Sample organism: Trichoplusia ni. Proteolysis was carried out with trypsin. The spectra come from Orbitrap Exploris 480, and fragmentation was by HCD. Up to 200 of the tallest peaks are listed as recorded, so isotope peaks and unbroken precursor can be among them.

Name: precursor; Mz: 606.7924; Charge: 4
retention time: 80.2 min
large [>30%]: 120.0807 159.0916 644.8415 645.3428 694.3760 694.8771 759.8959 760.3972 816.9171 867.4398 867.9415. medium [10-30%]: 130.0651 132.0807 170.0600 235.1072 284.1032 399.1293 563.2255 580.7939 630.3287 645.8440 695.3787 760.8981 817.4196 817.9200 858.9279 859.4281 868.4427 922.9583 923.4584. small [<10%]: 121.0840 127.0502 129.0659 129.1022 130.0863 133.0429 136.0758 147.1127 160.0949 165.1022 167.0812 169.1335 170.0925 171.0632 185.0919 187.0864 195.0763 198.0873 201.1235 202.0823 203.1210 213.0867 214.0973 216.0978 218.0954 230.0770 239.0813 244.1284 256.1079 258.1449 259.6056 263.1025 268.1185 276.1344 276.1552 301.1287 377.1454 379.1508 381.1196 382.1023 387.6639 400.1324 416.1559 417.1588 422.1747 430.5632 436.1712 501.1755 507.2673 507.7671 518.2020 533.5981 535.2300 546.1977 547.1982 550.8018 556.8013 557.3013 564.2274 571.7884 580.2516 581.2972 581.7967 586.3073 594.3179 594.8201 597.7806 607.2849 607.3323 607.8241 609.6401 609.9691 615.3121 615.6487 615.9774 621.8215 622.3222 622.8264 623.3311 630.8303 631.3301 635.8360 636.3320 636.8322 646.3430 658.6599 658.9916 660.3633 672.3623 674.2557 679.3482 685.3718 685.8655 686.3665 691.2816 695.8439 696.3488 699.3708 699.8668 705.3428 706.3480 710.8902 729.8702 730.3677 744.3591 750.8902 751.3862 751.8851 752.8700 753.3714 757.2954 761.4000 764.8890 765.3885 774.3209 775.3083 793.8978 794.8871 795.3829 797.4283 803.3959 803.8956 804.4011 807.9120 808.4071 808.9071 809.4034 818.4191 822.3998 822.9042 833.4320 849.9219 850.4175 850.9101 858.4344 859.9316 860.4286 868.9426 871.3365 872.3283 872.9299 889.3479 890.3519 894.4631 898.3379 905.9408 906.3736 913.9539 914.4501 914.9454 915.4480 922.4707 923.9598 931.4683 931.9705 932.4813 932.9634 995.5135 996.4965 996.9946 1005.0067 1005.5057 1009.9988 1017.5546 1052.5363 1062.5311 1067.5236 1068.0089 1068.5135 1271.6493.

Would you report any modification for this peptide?
No, none.

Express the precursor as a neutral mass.
The neutral mass is 2423.140 Da, from (m/z − 1.00728) × 4.

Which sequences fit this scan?
WNDFQTNMVTSFRHLRDEK
Est. probability: 0.99

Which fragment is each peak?
- imm F, 120.0807
- imm F isotope, 121.0840
- y1-H2O, 129.1022
- y1-NH3, 130.0863
- y1, 147.1127
- imm W, 159.0916
- imm W isotope, 160.0949
- int. TN-H2O, 198.0873
- int. VT, 201.1235
- int. ND-CO, 202.0823
- int. TN, 216.0978
- int. ND, 230.0770
- int. SF, 235.1072
- y2-H2O, 258.1449
- int. DF, 263.1025
- int. FQ, 276.1344
- y2, 276.1552
- b2-NH3, 284.1032
- b2, 301.1287
- int. NDF, 377.1454
- b3-NH3, 399.1293
- b3-NH3 isotope, 400.1324
- b3, 416.1559
- b3 isotope, 417.1588
- a4, 535.2300
- b4-NH3, 546.1977
- b4-NH3 isotope, 547.1982
- y8^2+, 550.8018
- b4, 563.2255
- b4 isotope, 564.2274
- y9^2+, 594.3179
- y9^2+ isotope, 594.8201
- y10-H2O^2+, 635.8360
- y10-NH3^2+, 636.3320
- y10-NH3^2+ isotope, 636.8322
- y10^2+, 644.8415
- y10^2+ isotope, 645.3428
- y10^2+ 2nd isotope, 645.8440
- y10^2+ 3rd isotope, 646.3430
- y5, 660.3633
- b5-NH3, 674.2557
- y11-H2O^2+, 685.3718
- y11-NH3^2+, 685.8655
- y11-NH3^2+ isotope, 686.3665
- b5, 691.2816
- y11^2+, 694.3760
- y11^2+ isotope, 694.8771
- y11^2+ 2nd isotope, 695.3787
- y12-H2O^2+, 750.8902
- y12-NH3^2+, 751.3862
- y12-NH3^2+ isotope, 751.8851
- y12^2+, 759.8959
- y12^2+ isotope, 760.3972
- y12^2+ 2nd isotope, 760.8981
- y12^2+ 3rd isotope, 761.4000
- b6-H2O, 774.3209
- b6-NH3, 775.3083
- y6, 797.4283
- y13-H2O^2+, 807.9120
- y13-NH3^2+, 808.4071
- y13-NH3^2+ isotope, 808.9071
- y13-NH3^2+ 2nd isotope, 809.4034
- y13^2+, 816.9171
- y13^2+ isotope, 817.4196
- y13^2+ 2nd isotope, 817.9200
- y13^2+ 3rd isotope, 818.4191
- y14-H2O^2+, 858.4344
- y14-NH3^2+, 858.9279
- y14-NH3^2+ isotope, 859.4281
- y14-NH3^2+ 2nd isotope, 859.9316
- y14-NH3^2+ 3rd isotope, 860.4286
- y14^2+, 867.4398
- y14^2+ isotope, 867.9415
- y14^2+ 2nd isotope, 868.4427
- y14^2+ 3rd isotope, 868.9426
- b7-NH3, 889.3479
- b7-NH3 isotope, 890.3519
- b7, 906.3736
- y15-H2O^2+, 922.4707
- y15-NH3^2+, 922.9583
- y15-NH3^2+ isotope, 923.4584
- y15-NH3^2+ 2nd isotope, 923.9598
- y15^2+, 931.4683
- y15^2+ isotope, 931.9705
- y16-NH3^2+, 996.4965
- y16-NH3^2+ isotope, 996.9946
- y16^2+, 1005.0067
- y16^2+ isotope, 1005.5057
- y10-NH3, 1271.6493

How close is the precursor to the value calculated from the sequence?
The calculated m/z is 606.7933, so the error is -1.5 ppm.

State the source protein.
Longitudinals lacking protein-like isoform X1 (LOC113494211, A0A7E5VIW8), residues 10 to 28.

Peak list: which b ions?
b2, b3, b4, b5 and b7.

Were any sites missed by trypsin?
The sequence shows 2: after R13 and R16.